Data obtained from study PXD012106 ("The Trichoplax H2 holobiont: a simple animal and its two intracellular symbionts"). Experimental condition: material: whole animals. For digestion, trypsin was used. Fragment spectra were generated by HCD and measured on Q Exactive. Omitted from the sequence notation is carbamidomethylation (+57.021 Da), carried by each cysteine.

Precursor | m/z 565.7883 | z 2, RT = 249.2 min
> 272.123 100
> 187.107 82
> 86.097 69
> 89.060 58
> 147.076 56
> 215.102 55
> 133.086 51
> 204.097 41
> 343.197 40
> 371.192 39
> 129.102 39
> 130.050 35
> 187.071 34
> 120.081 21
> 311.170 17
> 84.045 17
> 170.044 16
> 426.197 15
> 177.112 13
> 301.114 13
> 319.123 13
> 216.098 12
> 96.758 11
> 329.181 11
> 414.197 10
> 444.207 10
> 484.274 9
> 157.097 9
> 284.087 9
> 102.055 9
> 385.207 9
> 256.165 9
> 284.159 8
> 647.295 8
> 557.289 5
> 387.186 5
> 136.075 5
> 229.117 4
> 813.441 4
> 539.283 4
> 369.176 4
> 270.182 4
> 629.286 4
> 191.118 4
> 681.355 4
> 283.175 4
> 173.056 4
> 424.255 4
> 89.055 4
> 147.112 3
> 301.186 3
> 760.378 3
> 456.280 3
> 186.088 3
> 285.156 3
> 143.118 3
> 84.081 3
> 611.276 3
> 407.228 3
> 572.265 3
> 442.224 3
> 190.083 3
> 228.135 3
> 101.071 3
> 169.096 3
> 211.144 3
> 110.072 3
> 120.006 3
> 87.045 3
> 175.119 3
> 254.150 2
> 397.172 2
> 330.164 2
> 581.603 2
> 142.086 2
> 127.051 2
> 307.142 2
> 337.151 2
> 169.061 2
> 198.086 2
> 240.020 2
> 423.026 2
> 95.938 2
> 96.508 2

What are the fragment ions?
147.076: y1, 204.097: y2, 319.123: y3, 647.295: y7, 760.378: y8, 215.102: b2, 272.123: b3, 371.192: b4, 484.274: b5, 130.050: y1-NH3, 186.088: y2-H2O, 187.071: y2-NH3, 301.114: y3-H2O, 414.197: y4-H2O, 572.265: y6-H2O, 629.286: y7-H2O, 681.355: b8-H2O, 187.107: a2, 343.197: a4, 456.280: a5, 129.102: int. VG-CO, 157.097: int. VG, 173.056: int. DG, 198.086: int. GGT-H2O, 216.098: int. GGT, 228.135: int. LGG, 229.117: int. LD, 256.165: int. VGV, 270.182: int. GVL, 329.181: int. LGGT, 330.164: int. TLD, 387.186: int. GTLD, 84.045: immonium Q-NH3, 86.097: immonium L/I, 101.071: immonium Q

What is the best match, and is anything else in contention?
#1 DVGVLGGTLDGQ (99%)

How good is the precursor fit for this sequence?
Taking 565.7880 as the calculated m/z, the error equals +0.5 ppm.

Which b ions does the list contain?
b2, b3, b4 and b5.